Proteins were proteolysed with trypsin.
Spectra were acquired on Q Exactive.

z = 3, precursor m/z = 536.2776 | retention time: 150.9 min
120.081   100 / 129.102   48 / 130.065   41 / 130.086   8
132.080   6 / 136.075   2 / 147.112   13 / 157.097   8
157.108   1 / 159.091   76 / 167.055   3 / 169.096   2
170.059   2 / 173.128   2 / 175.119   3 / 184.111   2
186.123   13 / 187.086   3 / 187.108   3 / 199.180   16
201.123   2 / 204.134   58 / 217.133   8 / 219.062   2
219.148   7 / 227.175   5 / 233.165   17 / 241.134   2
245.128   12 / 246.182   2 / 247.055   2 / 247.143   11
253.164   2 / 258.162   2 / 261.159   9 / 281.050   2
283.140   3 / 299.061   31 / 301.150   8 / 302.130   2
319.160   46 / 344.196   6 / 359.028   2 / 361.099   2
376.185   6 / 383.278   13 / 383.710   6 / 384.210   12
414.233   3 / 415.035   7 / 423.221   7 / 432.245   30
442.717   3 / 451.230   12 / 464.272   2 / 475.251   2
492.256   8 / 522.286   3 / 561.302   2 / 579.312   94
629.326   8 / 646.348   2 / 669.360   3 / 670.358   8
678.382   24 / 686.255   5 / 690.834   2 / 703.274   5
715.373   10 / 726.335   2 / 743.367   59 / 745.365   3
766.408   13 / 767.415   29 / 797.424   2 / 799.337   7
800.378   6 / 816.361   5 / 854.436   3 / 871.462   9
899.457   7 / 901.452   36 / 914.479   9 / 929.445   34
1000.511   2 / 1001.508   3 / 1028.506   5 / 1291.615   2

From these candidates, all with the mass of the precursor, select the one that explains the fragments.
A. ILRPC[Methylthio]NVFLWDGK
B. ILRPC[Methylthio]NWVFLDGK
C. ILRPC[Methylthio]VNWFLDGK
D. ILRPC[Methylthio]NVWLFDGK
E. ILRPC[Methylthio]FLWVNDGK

Which one? B, ILRPC[Methylthio]NWVFLDGK. b and y ions that find a matching peak: 8 for A, 13 for B, 10 for C, 10 for D and 7 for E.

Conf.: confident, 99%
Fragment matches: {"imm. F": 120.081, "y5": 579.312, "imm. W": 159.091, "b6": 743.367, "y2": 204.134, "y1-H2O": 129.102, "y3": 319.160, "a7": 901.452, "b7": 929.445, "y4": 432.245, "y6": 678.382, "internal FL-CO": 233.165, "a2": 199.180, "b3": 383.278, "y1": 147.112, "y2-H2O": 186.123, "internal VF": 247.143, "a6": 715.373, "internal FL": 261.159, "y3-H2O": 301.150, "b5": 629.326, "y1-NH3": 130.086, "internal VF-CO": 219.148, "internal FLD": 376.185, "b8": 1028.506, "b2": 227.175, "y2-NH3": 187.108, "y4-H2O": 414.233, "internal PC[Methylthio]N": 361.099, "y11²⁺": 690.834, "b6-NH3": 726.335, "y3-NH3": 302.130, "internal PC[Methylthio]": 247.055, "y5-H2O": 561.302, "internal VFLD": 475.251, "internal PC[Methylthio]-CO": 219.062}